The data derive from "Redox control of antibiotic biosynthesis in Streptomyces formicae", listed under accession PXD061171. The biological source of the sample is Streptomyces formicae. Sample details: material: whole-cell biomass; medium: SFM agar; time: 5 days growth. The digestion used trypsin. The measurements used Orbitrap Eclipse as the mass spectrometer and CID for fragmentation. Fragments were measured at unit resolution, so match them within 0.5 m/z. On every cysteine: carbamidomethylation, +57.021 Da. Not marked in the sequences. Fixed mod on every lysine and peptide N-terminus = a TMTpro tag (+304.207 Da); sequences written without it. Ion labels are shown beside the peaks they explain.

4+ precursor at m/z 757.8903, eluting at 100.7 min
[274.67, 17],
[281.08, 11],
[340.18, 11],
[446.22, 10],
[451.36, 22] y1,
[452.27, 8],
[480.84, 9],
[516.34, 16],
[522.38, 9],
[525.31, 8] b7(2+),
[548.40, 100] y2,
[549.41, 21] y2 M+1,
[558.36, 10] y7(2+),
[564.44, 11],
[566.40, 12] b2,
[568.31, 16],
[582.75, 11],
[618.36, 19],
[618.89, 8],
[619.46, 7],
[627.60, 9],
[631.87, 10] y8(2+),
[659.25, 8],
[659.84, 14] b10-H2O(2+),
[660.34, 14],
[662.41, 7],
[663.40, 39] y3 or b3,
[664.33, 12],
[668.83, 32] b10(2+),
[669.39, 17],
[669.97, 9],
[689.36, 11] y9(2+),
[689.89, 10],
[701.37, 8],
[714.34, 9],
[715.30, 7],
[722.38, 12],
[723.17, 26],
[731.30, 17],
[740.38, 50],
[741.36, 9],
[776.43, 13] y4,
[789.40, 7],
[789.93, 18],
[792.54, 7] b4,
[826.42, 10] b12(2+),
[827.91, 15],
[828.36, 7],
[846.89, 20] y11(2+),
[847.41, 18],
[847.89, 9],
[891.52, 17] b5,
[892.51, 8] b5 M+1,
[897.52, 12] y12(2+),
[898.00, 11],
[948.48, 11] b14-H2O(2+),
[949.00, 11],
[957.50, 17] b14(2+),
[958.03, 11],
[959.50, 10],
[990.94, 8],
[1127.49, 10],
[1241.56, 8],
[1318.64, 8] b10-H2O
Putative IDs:
1) FNPEVSADATWEDFPLEIDPK (near certain)
Modified residues: only the fixed ones; Calculated mass: 3027.5363 Da; Precursor mass error: -1.4 ppm; Explained intensity: 43%; Bonds covered: 12 of 20; Observed mass: 3027.532 Da